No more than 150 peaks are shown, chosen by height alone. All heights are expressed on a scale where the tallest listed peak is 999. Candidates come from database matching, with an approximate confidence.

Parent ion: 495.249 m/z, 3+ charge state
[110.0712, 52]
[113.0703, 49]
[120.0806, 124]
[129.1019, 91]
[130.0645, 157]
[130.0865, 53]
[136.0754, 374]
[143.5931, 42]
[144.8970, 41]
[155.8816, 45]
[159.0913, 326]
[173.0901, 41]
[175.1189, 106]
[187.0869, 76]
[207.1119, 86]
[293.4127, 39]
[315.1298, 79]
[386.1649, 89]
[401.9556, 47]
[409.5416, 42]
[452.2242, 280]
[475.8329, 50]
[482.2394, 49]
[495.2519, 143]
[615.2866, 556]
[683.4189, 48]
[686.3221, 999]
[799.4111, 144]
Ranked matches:
#1 IGEQAWIAYYNR: 0.90
Modified residues: none; Calculated mass: 1482.7256 Da; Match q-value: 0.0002
Annotated peaks:
y1 175.1189
y3 452.2242
y4 615.2866
y5 686.3221
y6 799.4111
parent+++ 495.2519
internal-GEQ 315.1298
internal-GEQA 386.1649
imm. Y 136.0754
imm. W 159.0913

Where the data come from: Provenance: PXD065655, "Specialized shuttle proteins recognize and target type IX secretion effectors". The material is from Flavobacterium johnsoniae. Recorded for this sample: strain: CJ1827 (streptomycin-resistant derivative of ATCC 17061); material: cell lysate; medium: Casitone Yeast Extract (CYE); extract: anti-GFP co-immunoprecipitation after DSSO cross-linking. Digestion was done with trypsin. Instrument: Q Exactive Plus. Charge deconvolution was applied to those fragments whose charge was readable.